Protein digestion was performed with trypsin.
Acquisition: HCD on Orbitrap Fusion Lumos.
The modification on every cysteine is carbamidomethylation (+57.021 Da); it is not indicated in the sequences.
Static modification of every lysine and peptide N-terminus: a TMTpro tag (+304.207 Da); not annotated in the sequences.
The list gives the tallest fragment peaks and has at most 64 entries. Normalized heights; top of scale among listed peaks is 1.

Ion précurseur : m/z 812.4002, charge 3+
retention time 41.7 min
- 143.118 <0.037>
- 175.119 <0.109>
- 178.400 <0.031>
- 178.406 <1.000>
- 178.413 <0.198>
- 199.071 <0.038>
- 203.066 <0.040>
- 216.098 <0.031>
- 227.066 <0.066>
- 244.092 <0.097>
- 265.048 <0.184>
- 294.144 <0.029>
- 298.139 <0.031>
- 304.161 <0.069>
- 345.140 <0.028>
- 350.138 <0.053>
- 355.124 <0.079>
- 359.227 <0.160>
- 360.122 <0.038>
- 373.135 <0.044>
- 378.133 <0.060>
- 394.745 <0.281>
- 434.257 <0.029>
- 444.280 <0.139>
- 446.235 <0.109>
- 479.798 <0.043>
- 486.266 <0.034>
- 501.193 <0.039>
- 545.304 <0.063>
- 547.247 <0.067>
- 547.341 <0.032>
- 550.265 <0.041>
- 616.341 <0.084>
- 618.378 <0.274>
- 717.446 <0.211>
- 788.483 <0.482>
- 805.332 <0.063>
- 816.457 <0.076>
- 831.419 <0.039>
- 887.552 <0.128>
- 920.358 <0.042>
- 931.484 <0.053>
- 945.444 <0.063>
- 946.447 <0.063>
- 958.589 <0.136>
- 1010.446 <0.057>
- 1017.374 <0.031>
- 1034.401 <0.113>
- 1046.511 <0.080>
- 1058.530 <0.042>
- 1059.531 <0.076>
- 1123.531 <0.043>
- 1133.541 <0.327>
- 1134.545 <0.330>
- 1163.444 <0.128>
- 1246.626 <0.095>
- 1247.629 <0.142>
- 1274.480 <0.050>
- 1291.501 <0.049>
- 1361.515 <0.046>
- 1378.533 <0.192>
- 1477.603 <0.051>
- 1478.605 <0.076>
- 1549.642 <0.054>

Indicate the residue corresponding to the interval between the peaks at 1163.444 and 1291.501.
The match is glutamine (Q): gap 128.057, residue mass 128.059.

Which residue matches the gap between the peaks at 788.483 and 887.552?
The residue matching the gap of 99.069 is valine (V), residue mass 99.068.

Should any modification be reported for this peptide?
Negative.

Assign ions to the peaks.
175.119,y1
304.161,y2
345.140,internal-SQE
355.124,internal-EEN-H2O
373.135,internal-EEN
434.257,b1
547.247,y4
547.341,b2
618.378,b3
717.446,b4
788.483,b5
805.332,y6
887.552,b6
920.358,y7
958.589,b7
1017.374,y8-NH3
1034.401,y8
1163.444,y9
1274.480,y10-NH3
1291.501,y10
1361.515,y11-NH3
1378.533,y11
1477.603,y12
1478.605,y12 isotope

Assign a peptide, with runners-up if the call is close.
ELAVAVAVSQENDEENEER, almost certain

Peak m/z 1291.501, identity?
The ion y10 gives the peak at m/z 1291.501; it corresponds to the last 10 residues (QENDEENEER), charge 1+.

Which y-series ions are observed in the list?
y1, y2, y4, y6, y7, y8, y9, y10, y11 and y12.

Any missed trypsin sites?
No, none.

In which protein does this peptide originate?
Peptidylprolyl isomerase domain and WD repeat-containing protein 1 (PPWD1, Q96BP3), residues 31 to 49.